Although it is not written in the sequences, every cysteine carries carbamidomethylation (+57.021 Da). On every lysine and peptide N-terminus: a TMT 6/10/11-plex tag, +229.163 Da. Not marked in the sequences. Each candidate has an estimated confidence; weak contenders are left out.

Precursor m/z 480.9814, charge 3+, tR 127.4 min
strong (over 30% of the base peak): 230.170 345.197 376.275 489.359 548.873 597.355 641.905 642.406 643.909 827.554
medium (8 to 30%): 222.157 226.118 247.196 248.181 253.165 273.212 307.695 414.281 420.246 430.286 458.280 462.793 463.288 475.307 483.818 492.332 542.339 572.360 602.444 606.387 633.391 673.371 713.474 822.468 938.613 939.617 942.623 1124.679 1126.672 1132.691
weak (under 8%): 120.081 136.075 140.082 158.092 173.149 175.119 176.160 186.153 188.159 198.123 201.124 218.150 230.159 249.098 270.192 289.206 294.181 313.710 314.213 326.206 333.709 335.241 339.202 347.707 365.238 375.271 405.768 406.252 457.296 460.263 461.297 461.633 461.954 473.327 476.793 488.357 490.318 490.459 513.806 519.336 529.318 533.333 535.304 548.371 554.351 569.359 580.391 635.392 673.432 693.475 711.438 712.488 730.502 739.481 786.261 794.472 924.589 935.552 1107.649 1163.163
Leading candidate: DIRPQLLK
Confidence in the match: 0.99
Runners-up: none close
PTMs: only the fixed ones
Chemical formula: C60[13C]8H119N15[15N]2O16
Precursor mass error: -0.4 ppm
Cleavages seen: 7 of 7
Organism: Homo sapiens
Measured neutral mass: 1439.922 Da
Peptide ends: one end was not made by the enzyme
Order not fixed by the main ion series: none
Matched peaks: 548.873 = y7²⁺, 376.275 = y1, 489.359 = y2, 345.197 = b1, 230.170 = intact tag, 597.355 = b3-NH3, 827.554 = y5, 602.444 = y3, 458.280 = b2, 822.468 = b5-NH3, 226.118 = PQ internal, 475.307 = parent-NH3³⁺, 430.286 = a2, 307.695 = b3²⁺, 492.332 = y6²⁺, 420.246 = b5²⁺, 414.281 = y5²⁺, 713.474 = y4-NH3, 483.818 = y6-NH3²⁺, 476.793 = b6²⁺, 339.202 = PQL internal, 270.192 = IR internal, 711.438 = b4, 347.707 = b4-NH3²⁺, 198.123 = PQ-CO internal, 533.333 = b7²⁺, 730.502 = y4, 405.768 = y5-NH3²⁺, 712.488 = y4-H2O, 935.552 = b6-NH3

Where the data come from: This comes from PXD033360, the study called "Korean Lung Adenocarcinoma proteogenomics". Source organism: Homo sapiens. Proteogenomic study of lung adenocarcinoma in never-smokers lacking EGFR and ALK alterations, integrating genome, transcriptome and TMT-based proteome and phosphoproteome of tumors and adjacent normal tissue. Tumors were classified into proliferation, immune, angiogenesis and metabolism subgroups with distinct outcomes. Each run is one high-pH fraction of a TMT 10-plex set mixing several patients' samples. Cryo-pulverized tissue lysed in 8 M urea, reduced, alkylated, LysC/trypsin digested, TMT 10-plex labelled, high-pH reversed-phase fractionated (24 fractions), nanoLC C18 50 cm, 180 min gradient, Q Exactive DDA HCD. Conditions of this sample: material: lung tissue; clinical group: never-smoker lung adenocarcinoma without EGFR or ALK alteration; extract: tryptic peptides, high-pH reversed-phase fraction, global proteome; fraction: 17. The digesting enzyme was trypsin. Mass spectrometer Q Exactive, fragmentation HCD.